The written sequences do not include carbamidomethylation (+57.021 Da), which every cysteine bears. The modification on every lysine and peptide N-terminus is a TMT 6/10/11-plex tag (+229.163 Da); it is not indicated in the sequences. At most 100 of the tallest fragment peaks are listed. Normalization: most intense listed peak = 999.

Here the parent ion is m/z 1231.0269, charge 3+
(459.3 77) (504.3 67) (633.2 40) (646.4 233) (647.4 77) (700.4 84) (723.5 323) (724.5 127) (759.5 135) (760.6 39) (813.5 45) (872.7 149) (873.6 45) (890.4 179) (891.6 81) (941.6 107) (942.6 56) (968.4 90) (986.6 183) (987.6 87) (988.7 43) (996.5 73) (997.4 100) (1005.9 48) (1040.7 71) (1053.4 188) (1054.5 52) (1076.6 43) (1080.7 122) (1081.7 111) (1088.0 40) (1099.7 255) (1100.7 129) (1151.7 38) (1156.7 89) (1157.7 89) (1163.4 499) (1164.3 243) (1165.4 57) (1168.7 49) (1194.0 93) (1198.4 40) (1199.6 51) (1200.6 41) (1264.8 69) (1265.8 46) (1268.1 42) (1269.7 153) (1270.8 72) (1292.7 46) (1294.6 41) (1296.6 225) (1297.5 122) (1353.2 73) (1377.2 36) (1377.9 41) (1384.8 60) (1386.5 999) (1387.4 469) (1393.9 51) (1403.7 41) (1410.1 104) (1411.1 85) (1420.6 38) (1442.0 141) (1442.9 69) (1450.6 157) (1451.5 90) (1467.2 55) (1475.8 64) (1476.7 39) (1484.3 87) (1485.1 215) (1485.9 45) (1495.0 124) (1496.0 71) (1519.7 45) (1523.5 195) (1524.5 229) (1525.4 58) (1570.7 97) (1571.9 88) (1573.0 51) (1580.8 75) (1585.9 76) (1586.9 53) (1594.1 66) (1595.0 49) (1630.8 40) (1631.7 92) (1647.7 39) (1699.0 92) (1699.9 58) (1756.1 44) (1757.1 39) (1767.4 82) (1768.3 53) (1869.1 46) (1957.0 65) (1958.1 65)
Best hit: SITDIIN(deam)IGIGGSDLGPLMVTEALKPYSK
Probability correct: 0.30
Measured neutral mass: 3690.059 Da
Peak assignments: {"y4": 723.5, "y5": 1080.7, "y6": 1194.0, "y7": 1264.8, "y8": 1393.9, "y9": 1495.0, "y10": 1594.1, "y13^2+": 968.4, "y14^2+": 996.5, "y15^2+": 1053.4, "y21^2+": 1296.6, "y23^2+": 1410.1, "y25^2+": 1523.5, "y27^2+": 1631.7, "b4": 646.4, "b5": 759.5, "b6": 872.7, "b9": 1157.7, "b12": 1384.8, "b25^2+": 1485.1, "b19-H2O^2+": 1040.7, "b25-H2O^2+": 1475.8, "b26-H2O^2+": 1524.5, "b4 13C": 647.4, "y4 13C": 724.5, "b5 13C": 760.6, "b6 13C": 873.6, "y7 13C": 1265.8, "y9 13C": 1496.0, "y10 13C": 1595.0}

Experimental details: Taxon: Mus musculus. Recorded for this sample: strain: C57BL/6 background; material: tibialis anterior muscle; health: mixed: healthy and Duchenne muscular dystrophy models; time: 80 weeks of age; multiplexed genotypes: wild type, mdx, mdx52 (3 mice each). Enzymatic digestion was performed using trypsin. MS/MS on Q Exactive, fragmentation by CID. Fragment tolerance: 0.5 m/z.